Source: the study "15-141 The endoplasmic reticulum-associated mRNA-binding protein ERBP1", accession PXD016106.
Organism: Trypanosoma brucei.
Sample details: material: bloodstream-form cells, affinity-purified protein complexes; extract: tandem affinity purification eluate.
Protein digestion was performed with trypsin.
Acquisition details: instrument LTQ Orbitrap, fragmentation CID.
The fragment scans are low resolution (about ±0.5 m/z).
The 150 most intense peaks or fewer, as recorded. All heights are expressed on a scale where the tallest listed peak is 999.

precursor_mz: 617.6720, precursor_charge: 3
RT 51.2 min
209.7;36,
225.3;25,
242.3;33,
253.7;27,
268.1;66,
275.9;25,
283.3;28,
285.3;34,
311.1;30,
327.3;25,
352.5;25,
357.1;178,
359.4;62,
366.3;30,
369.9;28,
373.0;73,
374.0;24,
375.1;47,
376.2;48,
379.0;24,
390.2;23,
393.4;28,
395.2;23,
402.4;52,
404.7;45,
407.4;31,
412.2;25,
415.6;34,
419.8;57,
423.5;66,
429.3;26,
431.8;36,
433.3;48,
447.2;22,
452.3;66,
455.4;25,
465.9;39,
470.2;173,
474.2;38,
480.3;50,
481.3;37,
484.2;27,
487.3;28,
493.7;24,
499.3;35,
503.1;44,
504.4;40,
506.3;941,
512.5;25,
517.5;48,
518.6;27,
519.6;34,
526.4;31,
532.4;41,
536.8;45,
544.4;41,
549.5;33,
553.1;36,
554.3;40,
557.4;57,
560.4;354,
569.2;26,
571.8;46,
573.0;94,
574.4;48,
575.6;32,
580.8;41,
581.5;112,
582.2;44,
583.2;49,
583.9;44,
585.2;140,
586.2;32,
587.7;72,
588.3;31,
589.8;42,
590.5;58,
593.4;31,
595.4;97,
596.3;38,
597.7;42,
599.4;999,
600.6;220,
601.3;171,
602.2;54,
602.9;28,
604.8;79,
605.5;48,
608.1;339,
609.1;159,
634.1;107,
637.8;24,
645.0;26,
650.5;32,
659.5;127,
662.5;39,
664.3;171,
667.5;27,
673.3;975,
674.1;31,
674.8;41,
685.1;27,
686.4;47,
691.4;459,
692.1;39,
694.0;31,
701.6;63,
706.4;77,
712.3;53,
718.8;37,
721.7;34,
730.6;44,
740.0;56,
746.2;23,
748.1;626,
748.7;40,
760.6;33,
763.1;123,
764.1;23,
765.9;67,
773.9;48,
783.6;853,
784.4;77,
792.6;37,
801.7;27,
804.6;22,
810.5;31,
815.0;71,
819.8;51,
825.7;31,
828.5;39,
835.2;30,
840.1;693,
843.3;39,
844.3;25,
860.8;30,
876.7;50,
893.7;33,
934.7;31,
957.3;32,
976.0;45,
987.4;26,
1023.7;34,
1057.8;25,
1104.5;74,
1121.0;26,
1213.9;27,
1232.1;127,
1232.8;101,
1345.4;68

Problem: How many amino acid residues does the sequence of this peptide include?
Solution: The peptide is 17 residues long.

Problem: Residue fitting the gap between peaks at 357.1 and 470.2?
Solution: That is a gap of 113.1, so it matches leucine or isoleucine (L/I) (residue mass 113.1).

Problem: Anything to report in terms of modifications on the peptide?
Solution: No modification to report.

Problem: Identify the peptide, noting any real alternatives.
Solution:
* ATIAIDGSVFEKIPSFR (confident)

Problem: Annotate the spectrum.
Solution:
357.1 → b4
470.2 → b5
506.3 → y4
560.4 → y15^3+
585.2 → b6
586.2 → b6 iso1
601.3 → y5-18
634.1 → y11^2+
664.3 → b13-18^2+
673.3 → b13^2+
691.4 → y12^2+
748.1 → y13^2+
783.6 → y14^2+
840.1 → y15^2+
1232.8 → b12

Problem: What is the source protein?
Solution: Phosphotransferase (Tb10.70.5800, Q38C41), residues 414 to 430 (shared; other genes: 1).

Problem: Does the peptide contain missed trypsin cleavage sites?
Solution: Count: 1. Location: after K12.